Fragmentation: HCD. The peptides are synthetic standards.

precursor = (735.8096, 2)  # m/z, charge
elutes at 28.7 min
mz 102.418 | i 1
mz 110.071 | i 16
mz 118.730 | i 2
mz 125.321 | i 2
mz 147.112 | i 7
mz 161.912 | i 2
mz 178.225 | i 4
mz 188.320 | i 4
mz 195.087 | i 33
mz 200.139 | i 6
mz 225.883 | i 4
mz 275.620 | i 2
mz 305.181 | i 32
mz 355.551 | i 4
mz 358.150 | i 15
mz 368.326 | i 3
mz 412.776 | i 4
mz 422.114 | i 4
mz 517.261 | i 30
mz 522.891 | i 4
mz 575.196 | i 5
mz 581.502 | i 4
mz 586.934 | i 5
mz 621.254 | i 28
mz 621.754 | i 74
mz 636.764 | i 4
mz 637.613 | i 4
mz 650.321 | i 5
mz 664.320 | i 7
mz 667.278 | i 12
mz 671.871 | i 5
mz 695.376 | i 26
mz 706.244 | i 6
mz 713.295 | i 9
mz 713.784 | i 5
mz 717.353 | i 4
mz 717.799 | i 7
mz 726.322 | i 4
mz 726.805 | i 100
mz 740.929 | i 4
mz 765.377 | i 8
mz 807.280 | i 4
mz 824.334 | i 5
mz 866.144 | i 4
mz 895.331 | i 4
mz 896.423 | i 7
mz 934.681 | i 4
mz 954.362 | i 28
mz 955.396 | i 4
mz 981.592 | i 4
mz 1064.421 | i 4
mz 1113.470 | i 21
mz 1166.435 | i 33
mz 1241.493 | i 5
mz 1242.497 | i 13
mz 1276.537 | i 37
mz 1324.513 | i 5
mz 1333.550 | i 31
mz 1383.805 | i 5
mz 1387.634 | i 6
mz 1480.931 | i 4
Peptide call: HGYGC(+57.02)MTFPDGTK
Estimated confidence: confident
PTMs: carbamidomethylation on C5 | Chemical formula: C63H91N17O20S2 | Monoisotopic mass: 1469.6068 Da | Mass error: -1.4 ppm | Intensity explained: 59% | Backbone bonds with an ion: 9 of 12 | Residues the ladder does not order: G4-C5, P9-D10, G11-T12
Annotated peaks: 147.11 [y1], 305.18 [y3], 517.26 [y5], 664.32 [y6], 765.38 [y7], 896.42 [y8], 1113.47 [y10], 1276.54 [y11], 1333.55 [y12], 667.28 [y12++], 195.09 [b2], 358.15 [b3], 575.20 [b5], 706.24 [b6], 807.28 [b7], 954.36 [b8], 1166.44 [b10], 1324.51 [b12], 726.81 [parent-H2O++], 110.07 [Imm-H]